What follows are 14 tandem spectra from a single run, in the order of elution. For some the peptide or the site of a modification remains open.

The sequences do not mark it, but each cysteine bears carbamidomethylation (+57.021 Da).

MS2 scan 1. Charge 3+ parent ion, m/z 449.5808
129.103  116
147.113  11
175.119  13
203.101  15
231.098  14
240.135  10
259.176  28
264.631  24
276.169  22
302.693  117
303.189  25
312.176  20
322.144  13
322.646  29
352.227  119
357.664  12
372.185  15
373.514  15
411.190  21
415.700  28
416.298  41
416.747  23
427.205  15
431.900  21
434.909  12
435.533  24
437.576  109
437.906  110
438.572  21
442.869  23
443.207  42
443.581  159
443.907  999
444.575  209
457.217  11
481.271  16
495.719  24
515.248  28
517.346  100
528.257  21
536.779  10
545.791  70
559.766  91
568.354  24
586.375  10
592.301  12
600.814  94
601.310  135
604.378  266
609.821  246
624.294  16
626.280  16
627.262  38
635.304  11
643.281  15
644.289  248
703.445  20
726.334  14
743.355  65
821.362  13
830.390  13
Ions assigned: 147.113 -> y1 +K, 416.298 -> y3 +LR, 517.346 -> y4 +T, 259.176 -> y4^2, 604.378 -> y5 +S, 302.693 -> y5^2, 703.445 -> y6 +V, 352.227 -> y6^2, 416.747 -> y7^2 +E, 481.271 -> y8^2 +E, 545.791 -> y9^2 +E, 609.821 -> y10^2 +Q, 515.248 -> b4, 644.289 -> b5 +E, 322.646 -> b5^2, 743.355 -> b6 +V, 372.185 -> b6^2, 830.390 -> b7 +S, 415.700 -> b7^2, 600.814 -> b10^2 +TLR, 129.103 -> y1-H2O, 601.310 -> y10-NH3^2, 240.135 -> b2-NH3, 626.280 -> b5-H2O, 627.262 -> b5-NH3, 726.334 -> b6-NH3, 457.217 -> b8-H2O^2, 592.301 -> b10-NH3^2, 443.581 -> precursor-H2O^3, 443.907 -> precursor-NH3^3
Rank 1: KQEEEVSTLRK (high)
Further peaks fit a co-eluting peptide: TEKFEADTDHR (3+, m/z 450.21): 175.119 -> y1, 231.098 -> b2, 312.176 -> y2, 427.205 -> y3, 528.257 -> y4, 635.304 -> b5, 643.281 -> y5

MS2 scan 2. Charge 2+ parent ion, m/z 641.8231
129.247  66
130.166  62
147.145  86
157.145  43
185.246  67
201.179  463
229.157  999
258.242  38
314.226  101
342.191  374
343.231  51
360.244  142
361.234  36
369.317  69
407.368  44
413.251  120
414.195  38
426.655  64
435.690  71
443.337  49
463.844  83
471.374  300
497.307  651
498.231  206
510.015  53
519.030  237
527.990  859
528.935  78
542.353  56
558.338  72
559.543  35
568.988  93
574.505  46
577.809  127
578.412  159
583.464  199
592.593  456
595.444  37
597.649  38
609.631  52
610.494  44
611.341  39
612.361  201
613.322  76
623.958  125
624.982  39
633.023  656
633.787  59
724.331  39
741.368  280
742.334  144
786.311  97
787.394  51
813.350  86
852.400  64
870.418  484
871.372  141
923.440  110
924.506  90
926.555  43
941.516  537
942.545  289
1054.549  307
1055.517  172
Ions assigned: 741.368 -> y6, 870.418 -> y7 +E, 724.331 -> y6-NH3, 852.400 -> y7-H2O, 923.440 -> y8-H2O
Rank 1: VELAEEDHGRK (low)

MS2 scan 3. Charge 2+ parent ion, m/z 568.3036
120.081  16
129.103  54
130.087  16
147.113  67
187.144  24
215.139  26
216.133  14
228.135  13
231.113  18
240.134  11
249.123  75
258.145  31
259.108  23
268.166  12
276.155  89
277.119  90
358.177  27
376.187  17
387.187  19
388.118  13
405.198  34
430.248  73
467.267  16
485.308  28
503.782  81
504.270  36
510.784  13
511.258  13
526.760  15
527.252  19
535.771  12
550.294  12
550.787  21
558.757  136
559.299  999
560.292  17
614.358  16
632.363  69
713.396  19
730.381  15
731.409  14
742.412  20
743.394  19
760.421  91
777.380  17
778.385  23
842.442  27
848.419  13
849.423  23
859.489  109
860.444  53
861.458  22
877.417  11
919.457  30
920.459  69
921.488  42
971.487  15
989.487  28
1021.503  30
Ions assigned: 147.113 -> y1 +K, 276.155 -> y2 +E, 405.198 -> y3 +E, 504.270 -> y4 +V, 632.363 -> y5 +K, 760.421 -> y6 +Q, 859.489 -> y7 +V, 430.248 -> y7^2, 503.782 -> y8^2 +F, 277.119 -> b2 +EF, 376.187 -> b3 +V, 731.409 -> b6 +QKV, 860.444 -> b7 +E, 989.487 -> b8 +E, 129.103 -> y1-H2O, 130.087 -> y1-NH3, 258.145 -> y2-H2O, 387.187 -> y3-H2O, 742.412 -> y6-H2O, 743.394 -> y6-NH3, 259.108 -> b2-H2O, 358.177 -> b3-H2O, 713.396 -> b6-H2O, 842.442 -> b7-H2O, 971.487 -> b8-H2O, 249.123 -> a2, 559.299 -> precursor-H2O^2, 228.135 -> internal VQ, 120.081 -> F immonium
Rank 1: EFVQKVEEK (high)

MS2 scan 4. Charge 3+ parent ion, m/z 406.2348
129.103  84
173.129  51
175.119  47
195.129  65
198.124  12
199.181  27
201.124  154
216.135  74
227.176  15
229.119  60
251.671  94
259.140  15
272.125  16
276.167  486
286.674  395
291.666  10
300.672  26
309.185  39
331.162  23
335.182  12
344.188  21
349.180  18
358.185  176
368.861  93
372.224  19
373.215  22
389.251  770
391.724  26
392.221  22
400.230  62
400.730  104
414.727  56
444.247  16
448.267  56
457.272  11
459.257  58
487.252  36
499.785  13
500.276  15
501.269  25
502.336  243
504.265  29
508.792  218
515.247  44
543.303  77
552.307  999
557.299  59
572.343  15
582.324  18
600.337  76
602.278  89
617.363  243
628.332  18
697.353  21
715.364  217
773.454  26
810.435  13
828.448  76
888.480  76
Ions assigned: 175.119 -> y1 +R, 276.167 -> y2 +T, 389.251 -> y3 +I, 195.129 -> y3^2, 502.336 -> y4 +L, 251.671 -> y4^2, 617.363 -> y5 +D, 309.185 -> y5^2, 773.454 -> y7 +GV, 888.480 -> y8 +D, 508.792 -> y9^2 +K, 552.307 -> y10^2 +S, 201.124 -> b2 +LS, 444.247 -> b4 +KD, 501.269 -> b5 +G, 600.337 -> b6 +V, 300.672 -> b6^2, 715.364 -> b7 +D, 358.185 -> b7^2, 828.448 -> b8 +L, 414.727 -> b8^2, 259.140 -> y2-NH3, 372.224 -> y3-NH3, 499.785 -> y9-H2O^2, 500.276 -> y9-NH3^2, 543.303 -> y10-H2O^2, 582.324 -> b6-H2O, 291.666 -> b6-H2O^2, 697.353 -> b7-H2O, 349.180 -> b7-H2O^2, 810.435 -> b8-H2O, 173.129 -> a2, 572.343 -> a6, 400.230 -> precursor-H2O^3, 198.124 -> internal SK-H2O, 199.181 -> internal LI-CO, 216.135 -> internal SK, 227.176 -> internal LI, 229.119 -> internal DL, 272.125 -> internal DGV, 331.162 -> internal SKD
Rank 1: LSKDGVDLITR (high)

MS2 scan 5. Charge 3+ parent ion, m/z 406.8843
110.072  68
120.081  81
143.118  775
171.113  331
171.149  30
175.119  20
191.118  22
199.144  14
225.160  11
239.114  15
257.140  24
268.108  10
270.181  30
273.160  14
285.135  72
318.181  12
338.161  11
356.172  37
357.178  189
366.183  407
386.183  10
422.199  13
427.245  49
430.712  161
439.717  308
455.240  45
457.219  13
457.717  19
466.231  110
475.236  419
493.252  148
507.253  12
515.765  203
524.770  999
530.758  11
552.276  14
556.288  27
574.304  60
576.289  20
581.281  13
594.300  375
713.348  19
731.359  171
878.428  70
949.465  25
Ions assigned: 175.119 -> y1 +R, 493.252 -> y4 +GNF, 594.300 -> y5 +T, 731.359 -> y6 +H, 366.183 -> y6^2, 878.428 -> y7 +F, 439.717 -> y7^2, 949.465 -> y8 +A, 475.236 -> y8^2, 524.770 -> y9^2 +V, 574.304 -> y10^2 +V, 171.113 -> b2 +AV, 270.181 -> b3 +V, 576.289 -> y5-H2O, 713.348 -> y6-H2O, 357.178 -> y6-H2O^2, 430.712 -> y7-H2O^2, 466.231 -> y8-H2O^2, 515.765 -> y9-H2O^2, 143.118 -> a2, 171.149 -> internal VV-CO, 199.144 -> internal VV, 239.114 -> internal HT, 257.140 -> internal FH-CO, 285.135 -> internal FH, 318.181 -> internal VAF, 356.172 -> internal AFH, 386.183 -> internal FHT, 455.240 -> internal VAFH, 457.219 -> internal AFHT, 110.072 -> H immonium, 120.081 -> F immonium
Rank 1: AVVAFHTGNFR (high)

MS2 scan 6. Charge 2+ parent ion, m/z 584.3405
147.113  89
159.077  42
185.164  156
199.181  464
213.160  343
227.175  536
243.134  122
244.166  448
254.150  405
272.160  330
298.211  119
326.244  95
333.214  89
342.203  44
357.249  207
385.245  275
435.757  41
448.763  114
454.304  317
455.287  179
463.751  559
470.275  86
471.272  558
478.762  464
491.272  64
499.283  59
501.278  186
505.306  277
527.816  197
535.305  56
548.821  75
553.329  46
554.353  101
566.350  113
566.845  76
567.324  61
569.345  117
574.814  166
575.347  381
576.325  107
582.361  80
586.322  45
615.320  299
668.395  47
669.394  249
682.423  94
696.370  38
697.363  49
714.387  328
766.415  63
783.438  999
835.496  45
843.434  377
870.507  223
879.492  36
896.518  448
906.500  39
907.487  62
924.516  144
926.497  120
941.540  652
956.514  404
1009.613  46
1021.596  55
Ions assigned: 147.113 -> y1 +K, 244.166 -> y2 +P, 357.249 -> y3 +L, 454.304 -> y4 +P, 582.361 -> y5 +Q, 669.394 -> y6 +S, 783.438 -> y7 +N, 896.518 -> y8 +I, 448.763 -> y8^2, 1009.613 -> y9 +L, 505.306 -> y9^2, 548.821 -> y10^2 +S, 159.077 -> b2 +AS, 272.160 -> b3 +L, 385.245 -> b4 +I, 499.283 -> b5 +N, 586.322 -> b6 +S, 714.387 -> b7 +Q, 924.516 -> b9 +PL, 766.415 -> y7-NH3, 879.492 -> y8-NH3, 254.150 -> b3-H2O, 696.370 -> b7-H2O, 906.500 -> b9-H2O, 907.487 -> b9-NH3
Rank 1: ASLINSQPLPK (high)
Further peaks fit a co-eluting peptide: LLASTLVHSVK (2+, m/z 584.36): 227.175 -> b2, 298.211 -> b3, 333.214 -> y3, 470.275 -> y4, 569.345 -> y5, 682.423 -> y6, 870.507 -> y8, 941.540 -> y9

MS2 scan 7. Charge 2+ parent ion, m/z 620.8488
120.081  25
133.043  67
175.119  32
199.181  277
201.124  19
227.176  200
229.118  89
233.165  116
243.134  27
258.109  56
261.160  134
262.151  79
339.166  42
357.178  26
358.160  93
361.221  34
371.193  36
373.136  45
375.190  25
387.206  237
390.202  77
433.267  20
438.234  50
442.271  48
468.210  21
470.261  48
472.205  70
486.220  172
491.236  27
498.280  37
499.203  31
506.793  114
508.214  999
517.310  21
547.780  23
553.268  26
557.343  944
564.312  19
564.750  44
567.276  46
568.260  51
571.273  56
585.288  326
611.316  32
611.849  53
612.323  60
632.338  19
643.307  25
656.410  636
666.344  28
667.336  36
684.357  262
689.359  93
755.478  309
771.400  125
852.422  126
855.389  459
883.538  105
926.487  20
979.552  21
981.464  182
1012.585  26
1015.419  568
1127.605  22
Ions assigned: 175.119 -> y1 +R, 262.151 -> y2 +S, 361.221 -> y3 +V, 557.343 -> y5 +PV, 656.410 -> y6 +V, 755.478 -> y7 +V, 883.538 -> y8 +Q, 442.271 -> y8^2, 1012.585 -> y9 +E, 506.793 -> y9^2, 1127.605 -> y10 +D, 564.312 -> y10^2, 229.118 -> b2 +LD, 358.160 -> b3 +E, 486.220 -> b4 +Q, 585.288 -> b5 +V, 684.357 -> b6 +V, 979.552 -> b9 +PVV, 433.267 -> y8-H2O^2, 498.280 -> y9-NH3^2, 468.210 -> b4-H2O, 567.276 -> b5-H2O, 568.260 -> b5-NH3, 666.344 -> b6-H2O, 667.336 -> b6-NH3, 201.124 -> a2, 611.849 -> precursor-H2O^2, 258.109 -> internal EQ, 339.166 -> internal EQV-H2O, 357.178 -> internal EQV, 373.136 -> internal DEQ, 472.205 -> internal DEQV
Rank 1: LDEQVVPVVSR (high)

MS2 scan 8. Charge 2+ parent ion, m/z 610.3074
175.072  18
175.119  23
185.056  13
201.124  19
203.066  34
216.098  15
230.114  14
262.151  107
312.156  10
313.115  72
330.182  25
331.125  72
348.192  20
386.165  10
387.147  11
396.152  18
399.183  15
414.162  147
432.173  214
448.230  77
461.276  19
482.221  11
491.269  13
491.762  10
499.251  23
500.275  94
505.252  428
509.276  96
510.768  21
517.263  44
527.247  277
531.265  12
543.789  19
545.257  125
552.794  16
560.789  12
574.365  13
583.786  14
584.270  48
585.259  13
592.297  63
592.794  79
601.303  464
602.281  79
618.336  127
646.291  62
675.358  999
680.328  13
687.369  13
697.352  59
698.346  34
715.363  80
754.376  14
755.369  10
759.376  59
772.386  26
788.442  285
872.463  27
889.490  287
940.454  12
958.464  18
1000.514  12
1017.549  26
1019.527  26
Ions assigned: 175.119 -> y1 +R, 262.151 -> y2 +S, 448.230 -> y3 +W, 505.252 -> y4 +G, 618.336 -> y5 +L, 675.358 -> y6 +G, 788.442 -> y7 +L, 889.490 -> y8 +T, 1017.549 -> y9 +Q, 509.276 -> y9^2, 552.794 -> y10^2 +S, 203.066 -> b2 +DS, 331.125 -> b3 +Q, 432.173 -> b4 +T, 545.257 -> b5 +L, 602.281 -> b6 +G, 715.363 -> b7 +L, 772.386 -> b8 +G, 958.464 -> b9 +W, 872.463 -> y8-NH3, 1000.514 -> y9-NH3, 500.275 -> y9-H2O^2, 543.789 -> y10-H2O^2, 185.056 -> b2-H2O, 313.115 -> b3-H2O, 414.162 -> b4-H2O, 527.247 -> b5-H2O, 584.270 -> b6-H2O, 697.352 -> b7-H2O, 754.376 -> b8-H2O, 940.454 -> b9-H2O, 175.072 -> a2, 517.263 -> a5, 687.369 -> a7, 601.303 -> precursor-H2O^2, 216.098 -> internal SQ, 230.114 -> internal QT
Rank 1: DSQTLGLGWSR (high)

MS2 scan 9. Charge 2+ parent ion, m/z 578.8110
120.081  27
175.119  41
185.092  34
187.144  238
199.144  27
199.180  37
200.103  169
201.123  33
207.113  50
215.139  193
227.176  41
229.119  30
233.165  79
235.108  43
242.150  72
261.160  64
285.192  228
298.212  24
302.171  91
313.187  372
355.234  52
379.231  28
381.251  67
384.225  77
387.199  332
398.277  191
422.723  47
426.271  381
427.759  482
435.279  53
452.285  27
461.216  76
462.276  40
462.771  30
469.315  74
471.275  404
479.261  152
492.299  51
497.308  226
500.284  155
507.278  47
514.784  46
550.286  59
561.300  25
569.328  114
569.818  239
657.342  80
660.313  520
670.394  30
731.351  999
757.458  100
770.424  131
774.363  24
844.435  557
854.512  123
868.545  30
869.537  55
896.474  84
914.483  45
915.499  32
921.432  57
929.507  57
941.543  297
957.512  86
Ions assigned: 175.119 -> y1 +R, 387.199 -> y3 +PD, 500.284 -> y4 +L, 660.313 -> y5 +C, 731.351 -> y6 +A, 844.435 -> y7 +L, 422.723 -> y7^2, 957.512 -> y8 +L, 479.261 -> y8^2, 514.784 -> y9^2 +A, 200.103 -> b3 +AGA, 313.187 -> b4 +L, 426.271 -> b5 +L, 497.308 -> b6 +A, 657.342 -> b7 +C, 770.424 -> b8 +L, 285.192 -> a4, 398.277 -> a5, 469.315 -> a6, 199.180 -> internal LL-CO, 227.176 -> internal LL, 242.150 -> internal GAL, 298.212 -> internal ALL, 355.234 -> internal GALL
Rank 1: AGALLACLPDR (high)
Further peaks fit a co-eluting peptide: TISPPTLGTLR (2+, m/z 578.34): 215.139 -> b2, 302.171 -> b3, 757.458 -> y7, 854.512 -> y8, 941.543 -> y9

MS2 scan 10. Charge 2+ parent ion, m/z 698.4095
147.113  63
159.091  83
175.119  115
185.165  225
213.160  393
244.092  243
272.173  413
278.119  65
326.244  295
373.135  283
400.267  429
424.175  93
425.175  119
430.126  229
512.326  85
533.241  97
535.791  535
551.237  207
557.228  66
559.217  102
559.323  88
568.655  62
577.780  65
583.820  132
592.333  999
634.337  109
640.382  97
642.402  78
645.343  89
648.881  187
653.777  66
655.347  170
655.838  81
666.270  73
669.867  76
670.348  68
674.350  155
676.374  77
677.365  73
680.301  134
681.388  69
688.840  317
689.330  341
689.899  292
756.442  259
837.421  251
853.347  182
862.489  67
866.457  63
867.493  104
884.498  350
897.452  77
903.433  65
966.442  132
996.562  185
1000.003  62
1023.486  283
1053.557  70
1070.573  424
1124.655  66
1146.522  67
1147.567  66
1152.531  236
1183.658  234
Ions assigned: 175.119 -> y1 +R, 272.173 -> y2 +P, 400.267 -> y3 +K, 642.402 -> y5 +LE, 756.442 -> y6 +N, 884.498 -> y7 +Q, 1070.573 -> y8 +W, 535.791 -> y8^2, 1183.658 -> y9 +L, 592.333 -> y9^2, 648.881 -> y10^2 +L, 213.160 -> b2 +VL, 326.244 -> b3 +L, 512.326 -> b4 +W, 640.382 -> b5 +Q, 996.562 -> b8 +NLE, 1124.655 -> b9 +K, 1053.557 -> y8-NH3, 583.820 -> y9-NH3^2, 185.165 -> a2, 689.899 -> precursor-NH3^2, 159.091 -> W immonium
Rank 1: VLLWQNLEKPR (high)

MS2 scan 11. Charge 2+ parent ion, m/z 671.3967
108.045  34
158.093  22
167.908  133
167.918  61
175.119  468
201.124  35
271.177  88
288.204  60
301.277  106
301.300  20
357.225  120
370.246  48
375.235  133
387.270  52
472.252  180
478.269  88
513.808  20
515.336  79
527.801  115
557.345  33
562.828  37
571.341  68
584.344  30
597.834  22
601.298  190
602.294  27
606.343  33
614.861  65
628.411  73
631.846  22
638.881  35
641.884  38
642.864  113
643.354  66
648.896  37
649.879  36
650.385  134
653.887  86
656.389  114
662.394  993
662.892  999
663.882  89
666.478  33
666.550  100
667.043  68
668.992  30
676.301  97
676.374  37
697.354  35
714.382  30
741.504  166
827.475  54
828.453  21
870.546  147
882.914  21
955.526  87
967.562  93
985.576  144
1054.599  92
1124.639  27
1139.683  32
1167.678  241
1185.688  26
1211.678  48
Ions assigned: 175.119 -> y1 +R, 288.204 -> y2 +L, 387.270 -> y3 +V, 515.336 -> y4 +Q, 628.411 -> y5 +L, 741.504 -> y6 +L, 870.546 -> y7 +E, 985.576 -> y8 +D, 571.341 -> y9^2 +R, 614.861 -> y10^2 +S, 201.124 -> b2 +IS, 357.225 -> b3 +R, 472.252 -> b4 +D, 601.298 -> b5 +E, 714.382 -> b6 +L, 827.475 -> b7 +L, 955.526 -> b8 +Q, 478.269 -> b8^2, 1054.599 -> b9 +V, 527.801 -> b9^2, 1167.678 -> b10 +L, 584.344 -> b10^2, 158.093 -> y1-NH3, 271.177 -> y2-NH3, 370.246 -> y3-NH3, 967.562 -> y8-H2O, 1124.639 -> y9-NH3, 562.828 -> y9-NH3^2, 1211.678 -> y10-NH3, 606.343 -> y10-NH3^2, 697.354 -> b6-NH3, 1139.683 -> a10, 662.394 -> precursor-H2O^2, 662.892 -> precursor-NH3^2
Rank 1: ISRDELLQVLR (high)

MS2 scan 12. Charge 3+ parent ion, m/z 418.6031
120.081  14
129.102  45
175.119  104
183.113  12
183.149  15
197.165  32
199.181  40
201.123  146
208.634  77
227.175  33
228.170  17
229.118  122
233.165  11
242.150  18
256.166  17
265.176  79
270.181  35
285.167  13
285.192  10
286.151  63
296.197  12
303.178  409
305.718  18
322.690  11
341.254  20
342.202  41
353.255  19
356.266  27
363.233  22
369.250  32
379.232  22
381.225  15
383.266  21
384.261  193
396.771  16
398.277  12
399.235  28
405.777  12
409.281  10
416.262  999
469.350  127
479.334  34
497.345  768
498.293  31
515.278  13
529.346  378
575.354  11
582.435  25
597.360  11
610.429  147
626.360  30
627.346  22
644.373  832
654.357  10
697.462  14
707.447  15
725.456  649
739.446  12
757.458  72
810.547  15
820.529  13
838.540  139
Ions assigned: 175.119 -> y1 +R, 303.178 -> y2 +Q, 416.262 -> y3 +L, 208.634 -> y3^2, 529.346 -> y4 +I, 265.176 -> y4^2, 644.373 -> y5 +D, 322.690 -> y5^2, 757.458 -> y6 +L, 379.232 -> y6^2, 228.170 -> b2 +KV, 285.192 -> b3 +G, 384.261 -> b4 +V, 497.345 -> b5 +L, 610.429 -> b6 +L, 305.718 -> b6^2, 725.456 -> b7 +D, 363.233 -> b7^2, 838.540 -> b8 +I, 285.167 -> y2-H2O, 286.151 -> y2-NH3, 399.235 -> y3-NH3, 626.360 -> y5-H2O, 627.346 -> y5-NH3, 739.446 -> y6-H2O, 479.334 -> b5-H2O, 707.447 -> b7-H2O, 820.529 -> b8-H2O, 356.266 -> a4, 469.350 -> a5, 582.435 -> a6, 697.462 -> a7, 810.547 -> a8, 199.181 -> internal LL-CO, 201.123 -> internal LD-CO, 227.175 -> internal LL, 229.118 -> internal LD, 242.150 -> internal LQ, 256.166 -> internal VGV, 270.181 -> internal GVL, 342.202 -> internal LLD, 369.250 -> internal VGVL, 383.266 -> internal GVLL
Rank 1: KVGVLLDILQR (high)

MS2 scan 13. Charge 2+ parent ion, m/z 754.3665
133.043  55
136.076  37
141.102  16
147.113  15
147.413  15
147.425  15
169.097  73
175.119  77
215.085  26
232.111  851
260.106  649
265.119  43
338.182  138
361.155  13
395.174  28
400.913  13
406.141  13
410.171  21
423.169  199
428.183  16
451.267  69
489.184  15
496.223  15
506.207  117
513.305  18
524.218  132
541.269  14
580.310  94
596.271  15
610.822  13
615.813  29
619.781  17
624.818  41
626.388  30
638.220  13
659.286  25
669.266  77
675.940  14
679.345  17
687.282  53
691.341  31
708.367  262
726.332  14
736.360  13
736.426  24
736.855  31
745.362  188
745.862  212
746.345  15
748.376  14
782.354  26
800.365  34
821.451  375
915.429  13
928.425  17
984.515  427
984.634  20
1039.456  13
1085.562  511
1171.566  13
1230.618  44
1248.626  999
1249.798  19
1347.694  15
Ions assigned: 175.119 -> y1 +R, 338.182 -> y2 +Y, 451.267 -> y3 +L, 580.310 -> y4 +E, 708.367 -> y5 +Q, 821.451 -> y6 +I, 984.515 -> y7 +Y, 1085.562 -> y8 +T, 1248.626 -> y9 +Y, 624.818 -> y9^2, 1347.694 -> y10 +V, 260.106 -> b2 +CV, 423.169 -> b3 +Y, 524.218 -> b4 +T, 687.282 -> b5 +Y, 800.365 -> b6 +I, 928.425 -> b7 +Q, 691.341 -> y5-NH3, 1230.618 -> y9-H2O, 615.813 -> y9-H2O^2, 506.207 -> b4-H2O, 669.266 -> b5-H2O, 782.354 -> b6-H2O, 1039.456 -> b8-H2O, 133.043 -> a1, 232.111 -> a2, 395.174 -> a3, 496.223 -> a4, 659.286 -> a5, 745.362 -> precursor-H2O^2, 265.119 -> internal YT, 410.171 -> internal YTY-H2O, 428.183 -> internal YTY, 541.269 -> internal YTYI, 136.076 -> Y immonium, 745.862 -> precursor-H2O^2 iso1
Rank 1: CVYTYIQELYR (high)

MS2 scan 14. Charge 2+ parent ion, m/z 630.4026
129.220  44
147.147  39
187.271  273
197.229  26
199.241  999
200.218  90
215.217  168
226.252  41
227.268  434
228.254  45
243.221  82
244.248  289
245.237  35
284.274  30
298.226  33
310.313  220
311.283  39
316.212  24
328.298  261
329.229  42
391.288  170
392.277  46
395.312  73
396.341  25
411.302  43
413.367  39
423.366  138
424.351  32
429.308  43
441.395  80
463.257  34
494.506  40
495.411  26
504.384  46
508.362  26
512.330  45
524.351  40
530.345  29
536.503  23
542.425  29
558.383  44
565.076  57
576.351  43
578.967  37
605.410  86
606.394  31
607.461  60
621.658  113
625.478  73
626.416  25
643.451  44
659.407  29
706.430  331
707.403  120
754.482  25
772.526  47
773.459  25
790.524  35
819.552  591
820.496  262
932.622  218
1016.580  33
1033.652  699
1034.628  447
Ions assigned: none
Rank 1: LITIITTLFPK (low)

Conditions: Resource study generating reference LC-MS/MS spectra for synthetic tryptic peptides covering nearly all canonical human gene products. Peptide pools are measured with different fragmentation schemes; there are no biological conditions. Sample conditions: run type: standard. Method used for fragmentation: HCD. Sample: chemically synthesised peptides.